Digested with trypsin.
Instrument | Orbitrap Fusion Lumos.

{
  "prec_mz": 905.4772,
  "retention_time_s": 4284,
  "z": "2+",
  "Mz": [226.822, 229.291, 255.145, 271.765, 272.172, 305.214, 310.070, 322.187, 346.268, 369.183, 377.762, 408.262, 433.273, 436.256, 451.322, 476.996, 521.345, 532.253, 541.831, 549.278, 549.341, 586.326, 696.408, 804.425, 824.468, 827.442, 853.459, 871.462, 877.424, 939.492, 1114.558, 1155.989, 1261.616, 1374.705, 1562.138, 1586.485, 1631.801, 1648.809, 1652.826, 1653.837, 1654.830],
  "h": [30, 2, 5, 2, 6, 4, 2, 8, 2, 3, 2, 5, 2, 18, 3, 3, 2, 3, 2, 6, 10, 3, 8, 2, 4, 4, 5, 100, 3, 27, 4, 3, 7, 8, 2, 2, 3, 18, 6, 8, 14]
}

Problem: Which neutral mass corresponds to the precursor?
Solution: Subtract 1.00728 from the m/z and multiply the result by 2: 1808.940 Da.

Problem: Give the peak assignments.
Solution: y2 +PR 272.172 | y5 +SLN 586.326 | y8 +PST 871.462 | y10 +QD 1114.558 | y11 +F 1261.616 | y12 +I 1374.705 | b1 +(tmtpro)-M 436.256 | b2 +I 549.341 | b3 +F 696.408 | b4 +Q 824.468 | b5 +D 939.492 | y2-NH3 255.145 | y3-NH3 369.183 | y8-H2O 853.459 | a1 408.262 | a2 521.345 | tag ion 305.214

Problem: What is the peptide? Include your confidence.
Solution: (tmtpro)-MIFQDPSTSLNPR
Assignment confidence: very high
Not ruled out: nothing close